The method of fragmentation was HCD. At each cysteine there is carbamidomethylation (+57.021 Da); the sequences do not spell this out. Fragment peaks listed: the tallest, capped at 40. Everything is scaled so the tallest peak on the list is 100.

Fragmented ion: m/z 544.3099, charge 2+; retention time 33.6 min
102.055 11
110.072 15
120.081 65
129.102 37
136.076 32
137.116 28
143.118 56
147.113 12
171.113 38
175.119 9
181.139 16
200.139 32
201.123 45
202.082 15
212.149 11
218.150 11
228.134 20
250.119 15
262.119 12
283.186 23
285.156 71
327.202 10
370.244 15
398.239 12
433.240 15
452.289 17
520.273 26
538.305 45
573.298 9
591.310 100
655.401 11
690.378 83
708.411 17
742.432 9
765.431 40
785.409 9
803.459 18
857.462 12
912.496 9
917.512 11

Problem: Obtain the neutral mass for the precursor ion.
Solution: Take the m/z, subtract 1.00728, multiply what remains by 2, and you get 1086.605 Da.

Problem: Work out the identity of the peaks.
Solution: 129.102 is y1-H2O+ | 143.118 is a2+ | 147.113 is y1+ | 171.113 is b2+ | 200.139 is y2-H2O+ | 201.123 is y2-NH3+ | 202.082 is int SGG | 218.150 is y2+ | 228.134 is int LN | 285.156 is b3+ | 327.202 is int NLV | 370.244 is a4+ | 398.239 is b4+ | 433.240 is y5+ | 520.273 is y6+ | 573.298 is y7-H2O+ | 591.310 is y7+ | 690.378 is y8+ | 803.459 is y9+ | 917.512 is y10+

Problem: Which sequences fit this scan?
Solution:
1. GLNLVASGGTAK - 99%

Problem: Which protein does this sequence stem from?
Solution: Bifunctional purine biosynthesis protein ATIC (ATIC, P31939), residues 28 to 39.